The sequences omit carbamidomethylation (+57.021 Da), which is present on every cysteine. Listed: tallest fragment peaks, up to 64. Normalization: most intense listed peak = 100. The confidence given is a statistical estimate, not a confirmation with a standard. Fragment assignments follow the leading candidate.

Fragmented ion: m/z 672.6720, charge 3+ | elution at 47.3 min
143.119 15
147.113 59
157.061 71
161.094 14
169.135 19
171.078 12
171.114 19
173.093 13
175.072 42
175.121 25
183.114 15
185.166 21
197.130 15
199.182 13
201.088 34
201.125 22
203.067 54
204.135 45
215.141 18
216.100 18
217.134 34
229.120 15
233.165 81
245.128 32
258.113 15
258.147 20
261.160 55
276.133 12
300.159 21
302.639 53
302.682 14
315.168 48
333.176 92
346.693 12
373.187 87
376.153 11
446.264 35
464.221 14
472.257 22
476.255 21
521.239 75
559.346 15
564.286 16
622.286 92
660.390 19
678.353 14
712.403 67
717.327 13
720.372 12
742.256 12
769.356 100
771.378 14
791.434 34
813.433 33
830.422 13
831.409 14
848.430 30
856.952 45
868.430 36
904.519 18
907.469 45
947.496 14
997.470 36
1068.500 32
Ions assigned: y1 147.113 | y3 333.176 | y4 446.264 | y5 559.346 | y6 660.390 | y7 791.434 | y8 904.519 | y12²⁺ 712.403 | y14²⁺ 813.433 | y15²⁺ 856.952 | y16²⁺ 907.469 | b2 203.067 | y2-H2O 258.147 | y3-H2O 315.168 | y15-NH3²⁺ 848.430 | a2 175.072
Best match: SDTSSDYRSLLMTLLGEK (confidence 99%)
Modifications: none
Formula: C85H142N22O32S
Monoisotopic mass: 2014.9881 Da
Error: +3.0 ppm
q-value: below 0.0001
From protein: Annexin (EmuJ_000041300, A0A087VX61)
Protein positions: 314-331
Observed mass: 2014.994 Da
Order taken from the database: S1-D2, S5-D6, Y7-L10, G16-E17
Probably co-isolated: FLSQPFQVAEVFTGMEGK [z=3] - y2 204.135 | b2 261.160 | y4 464.221 | y5 521.239 | y6 622.286 | b6 720.372 | y7 769.356 | y8 868.430 | b8 947.496 | y9 997.470 | y10 1068.500

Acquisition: Derived from Echinococcus multilocularis. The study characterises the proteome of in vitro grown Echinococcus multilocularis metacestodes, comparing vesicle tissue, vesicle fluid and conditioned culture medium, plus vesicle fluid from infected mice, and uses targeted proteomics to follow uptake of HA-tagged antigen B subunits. Sample details: material: metacestode vesicle tissue; method: nanoLC C18, Q Exactive, data-dependent label-free. The digest was prepared with trypsin. Precursor fragmentation: HCD.